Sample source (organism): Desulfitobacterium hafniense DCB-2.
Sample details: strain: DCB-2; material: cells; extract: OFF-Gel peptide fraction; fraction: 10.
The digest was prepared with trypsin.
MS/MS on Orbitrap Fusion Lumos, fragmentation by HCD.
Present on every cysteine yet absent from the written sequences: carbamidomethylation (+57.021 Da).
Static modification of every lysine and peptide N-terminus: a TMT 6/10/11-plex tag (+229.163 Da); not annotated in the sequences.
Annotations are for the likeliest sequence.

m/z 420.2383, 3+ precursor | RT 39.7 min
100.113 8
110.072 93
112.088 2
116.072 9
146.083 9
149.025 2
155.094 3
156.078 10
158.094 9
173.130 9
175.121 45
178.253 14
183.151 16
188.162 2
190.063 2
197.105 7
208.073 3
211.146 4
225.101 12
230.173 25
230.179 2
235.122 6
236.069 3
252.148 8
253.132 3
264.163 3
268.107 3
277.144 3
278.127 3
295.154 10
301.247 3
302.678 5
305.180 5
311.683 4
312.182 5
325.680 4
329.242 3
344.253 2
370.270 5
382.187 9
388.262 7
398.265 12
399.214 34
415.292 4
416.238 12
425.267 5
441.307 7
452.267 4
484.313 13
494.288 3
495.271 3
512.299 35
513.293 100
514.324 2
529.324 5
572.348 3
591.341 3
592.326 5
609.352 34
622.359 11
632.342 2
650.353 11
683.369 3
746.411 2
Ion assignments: y1 +R = 175.121; y2 +H = 312.182; y3 +S = 399.214; y4 +L = 512.299; y5 +P = 609.352; y5++ = 305.180; y6 +H = 746.411; b2 +PA = 398.265; b3 +D = 513.293; b4 +H = 650.353; b4++ = 325.680; y1-NH3 = 158.094; y2-NH3 = 295.154; y3-NH3 = 382.187; y4-H2O = 494.288; y4-NH3 = 495.271; y5-H2O = 591.341; y5-NH3 = 592.326; b4-H2O = 632.342; a2 = 370.270; a4 = 622.359; int. PL-CO = 183.151; int. SH-CO = 197.105; int. PL = 211.146; int. SH = 225.101; int. HP = 235.122; immonium H = 110.072; immonium R-NH3 = 112.088; whole tag = 230.173
Peptide candidates:
- PADHPLSHR | high
Mods: only the fixed ones | Molecular formula: C52[13C]4H88N17[15N]O15 | Explained intensity: 74% | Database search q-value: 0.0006 | Source protein: Ni/Fe-hydrogenase, b-type cytochrome subunit (Dhaf_2741, B8FWF5) | Location: 4-12 | Observed mass: 1257.693 Da | Specificity: one end was not made by the enzyme